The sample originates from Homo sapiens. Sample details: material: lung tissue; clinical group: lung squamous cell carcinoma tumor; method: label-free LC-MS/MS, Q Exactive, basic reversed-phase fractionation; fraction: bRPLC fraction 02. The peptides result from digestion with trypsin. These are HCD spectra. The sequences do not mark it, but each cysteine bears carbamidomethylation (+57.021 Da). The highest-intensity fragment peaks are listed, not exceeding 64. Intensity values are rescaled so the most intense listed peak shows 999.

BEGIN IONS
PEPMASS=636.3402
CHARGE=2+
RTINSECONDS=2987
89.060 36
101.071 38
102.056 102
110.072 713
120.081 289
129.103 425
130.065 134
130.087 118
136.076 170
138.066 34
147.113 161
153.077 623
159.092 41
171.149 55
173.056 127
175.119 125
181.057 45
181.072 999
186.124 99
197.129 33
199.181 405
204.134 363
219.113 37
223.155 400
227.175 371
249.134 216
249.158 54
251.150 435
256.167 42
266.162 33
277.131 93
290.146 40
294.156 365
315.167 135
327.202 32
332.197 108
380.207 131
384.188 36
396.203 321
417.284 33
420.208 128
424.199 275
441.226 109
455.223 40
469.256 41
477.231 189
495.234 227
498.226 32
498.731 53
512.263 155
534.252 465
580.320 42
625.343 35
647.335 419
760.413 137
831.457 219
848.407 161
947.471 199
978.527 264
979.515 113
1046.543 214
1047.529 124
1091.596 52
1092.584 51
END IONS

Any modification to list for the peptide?
Yes; carbamylation on the N-terminus.

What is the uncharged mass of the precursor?
Taking the proton mass 1.00728 off the m/z and then multiplying by 2 gives 1270.666 Da.

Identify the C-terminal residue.
Residue: lysine (K).

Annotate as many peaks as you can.
181.072: b1+ | 110.072: imm. H | 153.077: a1+ | 534.252: y6+ | 129.103: y1-H2O+ | 647.335: y7+ | 199.181: int(IL-CO) | 227.175: int(IL) | 294.156: b2+ | 204.134: y2+ | 120.081: imm. F | 978.527: y10+ | 831.457: y9+ | 477.231: y5+ | 147.113: y1+ | 512.263: b4+ | 760.413: y8+ | 315.167: y3-H2O+ | 420.208: y4+ | 130.087: y1-NH3+ | 441.226: b3+ | 332.197: int(LFA) | 102.056: imm. E | 186.124: y2-H2O+ | 219.113: int(FA) | 625.343: b5+ | 266.162: a2+

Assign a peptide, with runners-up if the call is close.
(+43.01)-HLFAILGGSEGK, probability 99%

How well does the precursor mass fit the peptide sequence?
The error is -0.9 ppm, given a calculated m/z of 636.3408.

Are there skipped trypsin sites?
Zero.

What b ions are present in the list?
b1, b2, b3, b4 and b5.

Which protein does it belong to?
Stalled ribosome sensor GCN1 (GCN1, Q92616), residues 341 to 352.